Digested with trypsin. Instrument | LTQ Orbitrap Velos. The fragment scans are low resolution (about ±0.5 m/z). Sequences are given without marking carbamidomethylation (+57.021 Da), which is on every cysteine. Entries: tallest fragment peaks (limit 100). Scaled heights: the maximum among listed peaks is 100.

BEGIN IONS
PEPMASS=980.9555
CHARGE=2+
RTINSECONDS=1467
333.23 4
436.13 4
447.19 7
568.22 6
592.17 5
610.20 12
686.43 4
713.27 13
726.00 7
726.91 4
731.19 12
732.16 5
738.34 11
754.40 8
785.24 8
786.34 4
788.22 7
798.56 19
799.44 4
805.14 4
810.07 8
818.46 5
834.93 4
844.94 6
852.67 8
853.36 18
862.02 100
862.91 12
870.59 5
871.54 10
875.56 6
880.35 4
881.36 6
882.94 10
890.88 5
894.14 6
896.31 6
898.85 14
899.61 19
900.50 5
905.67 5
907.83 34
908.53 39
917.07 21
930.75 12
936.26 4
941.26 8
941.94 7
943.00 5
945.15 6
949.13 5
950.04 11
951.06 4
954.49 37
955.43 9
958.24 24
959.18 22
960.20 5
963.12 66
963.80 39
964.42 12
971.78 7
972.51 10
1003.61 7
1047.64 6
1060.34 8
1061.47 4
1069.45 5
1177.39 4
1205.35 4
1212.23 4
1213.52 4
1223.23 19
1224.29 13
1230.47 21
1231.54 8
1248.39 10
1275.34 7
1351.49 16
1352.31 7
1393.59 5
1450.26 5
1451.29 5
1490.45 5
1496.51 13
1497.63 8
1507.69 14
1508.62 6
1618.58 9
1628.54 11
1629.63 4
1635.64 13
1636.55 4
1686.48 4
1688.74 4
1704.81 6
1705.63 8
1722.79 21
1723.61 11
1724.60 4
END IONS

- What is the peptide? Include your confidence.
  THSQGGYGSQGYKYNWK, probability 99%

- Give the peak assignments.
  y15^2 = 862.02; b16^2 = 907.83; y7 = 958.24; y10 = 1230.47; y15 = 1722.79; b12 = 1223.23; b13 = 1351.49; y13 = 1507.69; b14-18 = 1496.51; b7-18 = 713.27; b12 iso1 = 1224.29; y14 = 1635.64; y16^2 = 930.75; y4 = 610.20; b7 = 731.19; b15 = 1628.54; y5 = 738.34; y15 iso1 = 1723.61; y14-17 = 1618.58; y10 iso1 = 1231.54; y13^2 = 754.40; y15-17 = 1705.63; b11 = 1060.34; y7-17 = 941.26; b8 = 788.22; y3 = 447.19; b13 iso1 = 1352.31; y13 iso1 = 1508.62; y15-18 = 1704.81; b6 = 568.22; y4-18 = 592.17; y8-17 = 1069.45; y11 = 1393.59; y14^2 = 818.46; b7 iso1 = 732.16; y2 = 333.23; b11 iso1 = 1061.47; b15 iso1 = 1629.63; b4-18 = 436.13; y10-17 = 1213.52; b12-18 = 1205.35; y14 iso1 = 1636.55